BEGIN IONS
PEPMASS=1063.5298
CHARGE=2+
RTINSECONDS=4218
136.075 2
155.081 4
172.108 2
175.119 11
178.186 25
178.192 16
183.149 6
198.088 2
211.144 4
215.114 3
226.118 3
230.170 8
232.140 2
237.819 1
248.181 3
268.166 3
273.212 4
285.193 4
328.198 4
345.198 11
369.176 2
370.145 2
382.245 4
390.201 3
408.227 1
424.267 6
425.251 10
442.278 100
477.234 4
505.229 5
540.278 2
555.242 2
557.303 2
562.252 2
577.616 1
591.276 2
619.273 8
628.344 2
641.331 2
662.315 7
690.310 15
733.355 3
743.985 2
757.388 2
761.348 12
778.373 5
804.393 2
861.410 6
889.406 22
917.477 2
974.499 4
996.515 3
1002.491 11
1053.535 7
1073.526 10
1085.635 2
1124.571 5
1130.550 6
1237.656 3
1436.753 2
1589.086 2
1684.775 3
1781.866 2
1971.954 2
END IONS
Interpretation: (+229.16)-DC(+57.02)GGAAQLAGPAAEADPLGR
Confidence in the match: 99%
Could also be: none in contention
Modified residues: a TMT 6/10/11-plex tag on the N-terminus and carbamidomethylation on C2
Chemical formula: C85[13C]4H145N26[15N]O31S
Monoisotopic mass: 2125.0425 Da
Precursor error: +1.2 ppm
Intensity explained: 79%
Bonds covered: 16 of 19
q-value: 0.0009
Protein: E3 ubiquitin-protein ligase RNF114 (RNF114, Q9Y508)
Organism: Homo sapiens
Stretches of unproven order: P11-A13, P17-L18
Fragment annotation:
y1 175.119
y2 232.140
y4 442.278
y5 557.303
y6 628.344
y7 757.388
y10 996.515
y11 1053.535
y12 1124.571
y13 1237.656
y15 1436.753
b1 345.198
b2 505.229
b3 562.252
b4 619.273
b5 690.310
b6 761.348
b7 889.406
b8 1002.491
b9 1073.526
b10 1130.550
b16 1684.775
y2-NH3 215.114
y3-NH3 328.198
y4-H2O 424.267
y4-NH3 425.251
y5-NH3 540.278
a2 477.234
a4 591.276
a5 662.315
a6 733.355
a7 861.410
a8 974.499
internal-GP 155.081
internal-PL-CO 183.149
internal-PL 211.144
internal-AGP 226.118
internal-PLG 268.166
internal-PAAE 369.176
internal-PAAEAD 555.242
intact tag 230.170

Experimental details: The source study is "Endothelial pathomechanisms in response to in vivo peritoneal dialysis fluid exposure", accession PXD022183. organism=Homo sapiens. Cleavage enzyme: trypsin. Setup: Q Exactive, HCD.